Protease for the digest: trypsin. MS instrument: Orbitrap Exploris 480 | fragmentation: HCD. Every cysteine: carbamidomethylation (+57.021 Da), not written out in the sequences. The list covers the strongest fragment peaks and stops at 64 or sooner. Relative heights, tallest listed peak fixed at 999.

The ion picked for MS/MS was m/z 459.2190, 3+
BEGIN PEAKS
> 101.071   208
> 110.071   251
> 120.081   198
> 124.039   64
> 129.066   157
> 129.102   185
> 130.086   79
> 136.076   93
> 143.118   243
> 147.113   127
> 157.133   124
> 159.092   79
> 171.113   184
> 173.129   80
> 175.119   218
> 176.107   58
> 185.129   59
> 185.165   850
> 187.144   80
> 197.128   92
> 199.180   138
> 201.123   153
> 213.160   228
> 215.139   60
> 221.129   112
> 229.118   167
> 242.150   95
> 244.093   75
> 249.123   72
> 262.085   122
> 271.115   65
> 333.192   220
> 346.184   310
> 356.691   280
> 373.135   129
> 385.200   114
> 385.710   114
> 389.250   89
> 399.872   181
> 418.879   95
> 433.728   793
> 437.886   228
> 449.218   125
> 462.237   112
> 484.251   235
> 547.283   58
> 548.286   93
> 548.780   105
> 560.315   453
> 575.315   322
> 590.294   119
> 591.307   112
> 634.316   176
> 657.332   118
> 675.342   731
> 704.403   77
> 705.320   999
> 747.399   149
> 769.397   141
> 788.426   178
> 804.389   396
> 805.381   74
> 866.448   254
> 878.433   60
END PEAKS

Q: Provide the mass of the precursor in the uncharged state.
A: 1374.635 Da = 3 × (m/z − 1.00728).

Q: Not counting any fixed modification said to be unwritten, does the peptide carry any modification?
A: Yes, the peptide bears oxidation on M3.

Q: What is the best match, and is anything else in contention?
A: GGM[+15.9949]FTPGHDALTR
Probability: 0.99

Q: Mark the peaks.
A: 110.071 -> immonium H, 120.081 -> immonium F, 175.119 -> y1, 262.085 -> b3, 356.691 -> y6++, 385.200 -> y7++, 389.250 -> y3, 433.728 -> y8++, 437.886 -> prec-CH4SO+++, 484.251 -> y9++, 548.780 -> y10-H2O++, 575.315 -> y5, 769.397 -> y7, 866.448 -> y8

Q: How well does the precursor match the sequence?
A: Theory gives m/z 459.2190; the error is then +0.1 ppm.